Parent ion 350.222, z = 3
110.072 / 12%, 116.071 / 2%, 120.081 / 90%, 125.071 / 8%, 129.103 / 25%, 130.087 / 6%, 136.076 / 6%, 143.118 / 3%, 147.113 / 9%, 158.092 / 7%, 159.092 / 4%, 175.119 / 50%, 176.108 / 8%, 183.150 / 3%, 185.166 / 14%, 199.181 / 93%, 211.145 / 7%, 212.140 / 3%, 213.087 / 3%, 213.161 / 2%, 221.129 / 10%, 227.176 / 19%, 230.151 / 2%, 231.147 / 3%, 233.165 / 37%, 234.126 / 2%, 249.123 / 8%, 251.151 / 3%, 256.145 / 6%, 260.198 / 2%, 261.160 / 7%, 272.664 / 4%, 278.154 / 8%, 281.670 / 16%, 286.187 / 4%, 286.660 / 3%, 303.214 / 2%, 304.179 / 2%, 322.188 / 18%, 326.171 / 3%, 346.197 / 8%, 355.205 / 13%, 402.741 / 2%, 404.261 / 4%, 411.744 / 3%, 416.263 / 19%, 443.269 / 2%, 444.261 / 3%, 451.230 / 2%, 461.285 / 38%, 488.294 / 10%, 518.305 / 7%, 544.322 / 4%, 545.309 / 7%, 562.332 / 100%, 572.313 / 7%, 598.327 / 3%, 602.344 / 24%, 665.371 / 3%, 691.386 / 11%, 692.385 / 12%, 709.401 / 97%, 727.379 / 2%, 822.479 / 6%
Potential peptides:
1. ILIFTGTKR (high)
PTMs: none; Chemical formula: C49H85N13O12; Calculated mass: 1047.6441 Da; Intensity explained: 72%; Cleavages seen: 7 of 8; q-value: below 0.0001; Stretches of unproven order: none
Fragment assignments: Imm-F at 120.081 | y1-NH3+ at 158.092 | y1+ at 175.119 | a2+ at 199.181 | int TK-H2O at 212.140 | int FT-CO at 221.129 | b2+ at 227.176 | int TK at 230.151 | y4++ at 231.147 | int IF-CO at 233.165 | int FT at 249.123 | int IF at 261.160 | y5-H2O++ at 272.664 | y5++ at 281.670 | y2-NH3+ at 286.187 | y2+ at 303.214 | y6-H2O++ at 346.197 | y6++ at 355.205 | y7-H2O++ at 402.741 | y3+ at 404.261 | y7++ at 411.744 | y4-H2O+ at 443.269 | y4-NH3+ at 444.261 | y4+ at 461.285 | y5-H2O+ at 544.322 | y5-NH3+ at 545.309 | y5+ at 562.332 | y6-H2O+ at 691.386 | y6+ at 709.401 | y7+ at 822.479

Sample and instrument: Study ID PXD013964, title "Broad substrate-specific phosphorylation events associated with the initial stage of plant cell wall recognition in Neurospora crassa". The sample under study is from Neurospora crassa. Sample details: strain: FGSC 2489; genotype: wild type; medium: Vogel's salts, pre-grown on 2% sucrose; treatment: D-xylose; dose: 2 mM; time: 2 minute. Cleaved with trypsin. Instrument of acquisition: Q Exactive.